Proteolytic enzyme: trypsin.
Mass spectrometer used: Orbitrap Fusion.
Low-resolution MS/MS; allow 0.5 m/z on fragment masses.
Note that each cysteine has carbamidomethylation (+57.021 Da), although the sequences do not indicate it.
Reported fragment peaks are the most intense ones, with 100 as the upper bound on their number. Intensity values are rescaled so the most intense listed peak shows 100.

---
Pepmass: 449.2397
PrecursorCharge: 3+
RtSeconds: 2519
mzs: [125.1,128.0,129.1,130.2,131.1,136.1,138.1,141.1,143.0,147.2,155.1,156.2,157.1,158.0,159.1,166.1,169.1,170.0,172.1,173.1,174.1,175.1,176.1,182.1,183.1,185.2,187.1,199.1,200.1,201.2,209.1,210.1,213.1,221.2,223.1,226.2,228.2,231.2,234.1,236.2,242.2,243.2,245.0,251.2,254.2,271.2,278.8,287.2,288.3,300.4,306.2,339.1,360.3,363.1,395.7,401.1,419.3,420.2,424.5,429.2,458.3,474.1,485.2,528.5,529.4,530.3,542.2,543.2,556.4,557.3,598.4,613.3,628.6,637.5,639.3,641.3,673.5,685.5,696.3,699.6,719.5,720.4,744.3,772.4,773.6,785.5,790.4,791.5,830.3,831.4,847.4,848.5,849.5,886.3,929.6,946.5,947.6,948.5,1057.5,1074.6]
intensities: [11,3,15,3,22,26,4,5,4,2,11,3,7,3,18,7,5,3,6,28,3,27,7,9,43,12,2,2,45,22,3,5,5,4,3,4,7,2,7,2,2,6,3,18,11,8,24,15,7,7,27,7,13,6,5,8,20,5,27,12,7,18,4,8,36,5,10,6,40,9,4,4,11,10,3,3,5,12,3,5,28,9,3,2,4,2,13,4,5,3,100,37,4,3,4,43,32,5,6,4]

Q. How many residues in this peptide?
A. 12 amino acid residues.

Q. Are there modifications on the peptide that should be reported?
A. No modifications to list.

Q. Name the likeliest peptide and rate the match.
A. LSAQVGAYHLMR
Conf.: firm, 99%

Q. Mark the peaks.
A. 136.1 [Y immonium], 173.1 [a2], 175.1 [y1], 183.1 [b2-H2O], 254.2 [b3-H2O], 278.8 [b6++ or y4++], 306.2 [y2], 360.3 [y5++], 419.3 [y3], 420.2 [y3 isotope], 424.5 [y7++], 474.1 [y8++], 556.4 [y4 or b6], 719.5 [y5], 720.4 [y5 isotope], 790.4 [y6 or b8], 847.4 [y7], 848.5 [y7 isotope], 946.5 [y8], 947.6 [y8 isotope], 1074.6 [y9]

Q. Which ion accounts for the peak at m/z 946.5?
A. The peak at m/z 946.5 is y8: the last 8 residues (VGAYHLMR), charge 1+.